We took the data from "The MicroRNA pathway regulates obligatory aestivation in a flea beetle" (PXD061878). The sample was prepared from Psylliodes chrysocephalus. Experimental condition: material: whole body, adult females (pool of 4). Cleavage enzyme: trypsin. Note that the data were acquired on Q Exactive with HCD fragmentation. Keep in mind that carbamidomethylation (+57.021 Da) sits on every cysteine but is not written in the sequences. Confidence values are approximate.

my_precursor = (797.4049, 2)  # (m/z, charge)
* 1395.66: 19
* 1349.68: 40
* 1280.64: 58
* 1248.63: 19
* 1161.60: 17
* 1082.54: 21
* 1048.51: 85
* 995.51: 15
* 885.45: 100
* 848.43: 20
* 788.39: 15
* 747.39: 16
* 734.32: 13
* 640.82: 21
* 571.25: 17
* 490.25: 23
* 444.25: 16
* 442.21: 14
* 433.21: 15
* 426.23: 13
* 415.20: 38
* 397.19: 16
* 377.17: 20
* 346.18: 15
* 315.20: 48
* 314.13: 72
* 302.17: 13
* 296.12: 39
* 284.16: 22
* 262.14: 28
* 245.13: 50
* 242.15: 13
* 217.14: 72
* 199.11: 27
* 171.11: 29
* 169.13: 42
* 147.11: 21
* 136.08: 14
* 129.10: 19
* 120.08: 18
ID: IMTSIYPNMVEPAK
How sure: 0.99
Mods: none
Monoisotopic mass: 1592.7942 Da
Explained intensity: 57%
From protein: Amine oxidase domain-containing protein (PSYICH_LOCUS12504, A0A9P0D8A2)
Organism: Psylliodes chrysocephalus
Measured neutral mass: 1592.795 Da
Order taken from the database: I1-M2, N8-V10, P12-A13
Assigned peaks: 129.10 (y1-H2O), 136.08 (immonium Y), 147.11 (y1), 217.14 (a2), 245.13 (b2), 284.16 (TSI-H2O internal), 302.17 (TSI internal), 315.20 (y3), 346.18 (b3), 415.20 (b4-H2O), 426.23 (y4-H2O), 433.21 (b4), 442.21 (PNMV internal), 444.25 (y4), 571.25 (PNMVE internal), 788.39 (y7), 885.45 (y8), 1048.51 (y9), 1161.60 (y10), 1248.63 (y11), 1349.68 (y12)